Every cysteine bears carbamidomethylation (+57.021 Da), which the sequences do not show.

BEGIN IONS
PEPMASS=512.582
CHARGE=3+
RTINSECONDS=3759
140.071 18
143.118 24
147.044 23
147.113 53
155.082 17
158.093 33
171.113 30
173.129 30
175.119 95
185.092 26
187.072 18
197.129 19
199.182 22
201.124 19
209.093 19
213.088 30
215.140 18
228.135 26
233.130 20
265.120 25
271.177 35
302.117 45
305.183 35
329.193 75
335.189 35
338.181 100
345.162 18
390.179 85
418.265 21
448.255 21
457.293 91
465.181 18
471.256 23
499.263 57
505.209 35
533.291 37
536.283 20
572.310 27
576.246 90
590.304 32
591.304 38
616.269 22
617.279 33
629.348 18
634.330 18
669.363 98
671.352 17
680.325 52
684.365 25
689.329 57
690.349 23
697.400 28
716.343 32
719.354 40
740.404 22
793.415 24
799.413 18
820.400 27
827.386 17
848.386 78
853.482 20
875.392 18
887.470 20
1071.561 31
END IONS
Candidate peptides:
- YPGM[+15.9949]PSFAPDKPGR [almost certain, 99%]
Modifications: oxidation on M4 | Formula: C69H102N18O20S | Calculated mass: 1534.7238 Da | Cleavages seen: 8 of 13 | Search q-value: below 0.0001 | Protein: Serum paraoxonase/lactonase 3 (Pon3, Q68FP2) | Protein's organism: Rattus norvegicus | Observed mass: 1534.724 Da | Residues the ladder does not order: Y1-M4, P5-S6, P12-G13
Fragment annotation:
158.093	y1-NH3
175.119	y1
233.130	a2
302.117	int(PGM[+15.9949])
329.193	y3
335.189	y6²⁺
457.293	y4
465.181	b4
536.283	y10²⁺
572.310	y5
669.363	y6
740.404	y7
887.470	y8
1071.561	y10

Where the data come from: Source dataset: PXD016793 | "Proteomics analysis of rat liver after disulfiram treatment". The sample was prepared from Rattus norvegicus. Experimental condition: strain: Sprague-Dawley; material: liver; treatment: none (standard diet alone); dose: 0 mg/kg body weight; medium: standard diet; time: 12 weeks. Protease for the digest: trypsin. Fragmentation was carried out by HCD, with Q Exactive as the instrument.